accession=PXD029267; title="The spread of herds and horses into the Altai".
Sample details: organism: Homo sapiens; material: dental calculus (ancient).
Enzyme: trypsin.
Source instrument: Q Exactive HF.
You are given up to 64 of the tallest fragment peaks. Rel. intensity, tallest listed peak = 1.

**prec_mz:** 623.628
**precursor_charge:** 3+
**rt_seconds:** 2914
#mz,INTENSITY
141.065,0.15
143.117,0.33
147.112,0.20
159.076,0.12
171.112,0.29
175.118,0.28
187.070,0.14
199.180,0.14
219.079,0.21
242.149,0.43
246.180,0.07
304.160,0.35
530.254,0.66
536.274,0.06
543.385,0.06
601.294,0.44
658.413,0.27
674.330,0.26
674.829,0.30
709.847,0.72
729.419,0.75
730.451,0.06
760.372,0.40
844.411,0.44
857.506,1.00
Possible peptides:
#1 ADYTAFENIDKAPEER [99%]
Modifications: none | Theoretical neutral mass: 1867.8588 Da | Bonds covered: 10 of 15 | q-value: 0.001
Identified fragments: 709.847 y12^2; 530.254 y4; 844.411 y7; 601.294 y5; 760.372 y13^2; 304.160 y2; 674.829 y11^2 iso1; 175.118 y1; 674.330 y11^2; 187.070 b2; 159.076 a2; 536.274 y9^2